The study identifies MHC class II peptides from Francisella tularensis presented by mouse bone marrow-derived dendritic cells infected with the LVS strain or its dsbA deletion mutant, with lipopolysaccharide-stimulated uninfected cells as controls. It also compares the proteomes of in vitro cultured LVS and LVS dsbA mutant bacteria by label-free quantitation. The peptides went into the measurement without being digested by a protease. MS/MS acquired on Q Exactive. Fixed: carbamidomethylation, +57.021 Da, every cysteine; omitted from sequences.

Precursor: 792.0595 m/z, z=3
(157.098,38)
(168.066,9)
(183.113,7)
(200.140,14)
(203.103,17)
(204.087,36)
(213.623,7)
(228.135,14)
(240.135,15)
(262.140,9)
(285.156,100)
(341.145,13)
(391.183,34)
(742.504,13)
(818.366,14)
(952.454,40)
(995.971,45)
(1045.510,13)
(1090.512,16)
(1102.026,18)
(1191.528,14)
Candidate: GVQVSPSGEKITHTGQVYDEKD
Certainty: fairly confident
Modified residues: none
Formula: C101H160N28O38
Monoisotopic mass: 2373.1448 Da
Mass error: +5.0 ppm
Matched intensity: 66%
Bonds covered: 7 of 21
Residues whose order the peaks leave open: G1-V2, P6-T12, H13-D19, K21-D22
Ions assigned: [(285.156, "b3"), (995.971, "y18²⁺"), (952.454, "y17²⁺"), (157.098, "b2"), (391.183, "y3"), (1191.528, "y10"), (228.135, "int VQ"), (200.140, "int VQ-CO"), (1045.510, "y19²⁺"), (262.140, "y2")]